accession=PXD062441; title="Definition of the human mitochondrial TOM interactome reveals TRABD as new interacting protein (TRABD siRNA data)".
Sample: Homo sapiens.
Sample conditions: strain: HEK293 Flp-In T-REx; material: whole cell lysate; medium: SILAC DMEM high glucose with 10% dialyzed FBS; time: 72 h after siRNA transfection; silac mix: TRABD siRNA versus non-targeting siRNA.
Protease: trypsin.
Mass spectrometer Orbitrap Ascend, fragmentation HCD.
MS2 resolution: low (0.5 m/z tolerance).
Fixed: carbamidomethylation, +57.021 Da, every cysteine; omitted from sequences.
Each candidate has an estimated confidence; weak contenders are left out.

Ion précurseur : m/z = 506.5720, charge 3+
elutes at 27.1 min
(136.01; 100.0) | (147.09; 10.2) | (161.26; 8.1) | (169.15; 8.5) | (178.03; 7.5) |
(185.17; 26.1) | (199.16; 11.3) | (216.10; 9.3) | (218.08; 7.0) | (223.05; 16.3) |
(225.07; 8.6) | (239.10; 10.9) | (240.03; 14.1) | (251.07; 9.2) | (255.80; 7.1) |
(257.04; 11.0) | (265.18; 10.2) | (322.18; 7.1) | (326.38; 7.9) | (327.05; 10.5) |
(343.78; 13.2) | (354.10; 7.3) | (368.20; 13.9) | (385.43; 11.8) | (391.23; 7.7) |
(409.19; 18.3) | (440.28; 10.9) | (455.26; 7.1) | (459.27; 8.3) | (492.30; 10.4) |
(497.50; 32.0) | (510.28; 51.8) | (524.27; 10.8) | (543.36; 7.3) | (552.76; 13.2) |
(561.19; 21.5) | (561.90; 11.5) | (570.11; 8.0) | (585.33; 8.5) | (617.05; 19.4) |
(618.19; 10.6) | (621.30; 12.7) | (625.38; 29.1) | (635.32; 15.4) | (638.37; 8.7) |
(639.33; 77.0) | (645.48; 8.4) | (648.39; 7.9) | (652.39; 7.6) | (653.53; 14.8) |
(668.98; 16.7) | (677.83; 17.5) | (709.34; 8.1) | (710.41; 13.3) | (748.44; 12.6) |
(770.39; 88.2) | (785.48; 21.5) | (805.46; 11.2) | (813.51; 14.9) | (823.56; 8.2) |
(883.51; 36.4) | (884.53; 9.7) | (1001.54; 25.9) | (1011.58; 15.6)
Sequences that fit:
1) YSQQQLMETSHR[Label:13C(6)15N(4)] | 99%
Modified residues: a heavy SILAC label on R12
Theoretical neutral mass: 1516.6968 Da
Bonds covered: 10 of 11
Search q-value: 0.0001
Protein match: Beta-galactosidase (lacZ, P00722)
Species: Escherichia coli
Residues whose order the peaks leave open: none
Labelled peaks:
- imm(Y), 136.01
- y1, 185.17
- a2, 223.05
- b2, 251.07
- y4^2+, 255.80
- y2, 322.18
- y3-18, 391.23
- y3, 409.19
- b7^2+, 440.28
- y4-18, 492.30
- y8-18^2+, 497.50
- y4, 510.28
- y5-18, 621.30
- b5, 635.32
- y5, 639.33
- y11^2+, 677.83
- b6, 748.44
- y6, 770.39
- y7, 883.51
- y7 13C, 884.53
- y8, 1011.58